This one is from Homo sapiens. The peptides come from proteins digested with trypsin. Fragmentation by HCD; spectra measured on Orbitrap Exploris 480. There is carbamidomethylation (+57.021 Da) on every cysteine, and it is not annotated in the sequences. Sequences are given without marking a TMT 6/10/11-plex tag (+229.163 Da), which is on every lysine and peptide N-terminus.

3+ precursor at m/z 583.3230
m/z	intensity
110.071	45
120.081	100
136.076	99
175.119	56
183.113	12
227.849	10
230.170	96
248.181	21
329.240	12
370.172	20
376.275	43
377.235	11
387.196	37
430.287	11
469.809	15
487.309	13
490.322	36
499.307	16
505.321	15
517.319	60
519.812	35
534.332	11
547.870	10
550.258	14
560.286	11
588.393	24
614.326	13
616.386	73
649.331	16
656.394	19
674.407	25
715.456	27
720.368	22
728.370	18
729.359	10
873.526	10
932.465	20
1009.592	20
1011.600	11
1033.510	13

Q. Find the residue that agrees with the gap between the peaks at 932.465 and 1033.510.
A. The residue mass of threonine (T) is 101.048, which matches the gap of 101.045.

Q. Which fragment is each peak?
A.
F immonium: 120.081
y1: 175.119
cleaved tag: 230.170
b1: 329.240
y3-NH3: 370.172
y3: 387.196
b2: 430.287
b3-H2O: 499.307
b3: 517.319
a4: 588.393
y5: 614.326
b4: 616.386
b5: 715.456
y6: 728.370
b7: 873.526
y8: 932.465
y9: 1033.510

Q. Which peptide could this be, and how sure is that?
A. {"VTSVVTGFNNLPDR": 0.99}

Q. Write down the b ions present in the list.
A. b1, b2, b3, b4, b5 and b7.

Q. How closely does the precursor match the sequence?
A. A theoretical m/z of 583.3229 puts the error at +0.2 ppm.

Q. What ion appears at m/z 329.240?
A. The m/z 329.240 peak is b1, meaning the first residue (V), charge 1+.

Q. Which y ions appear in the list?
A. y1, y3, y5, y6, y8 and y9.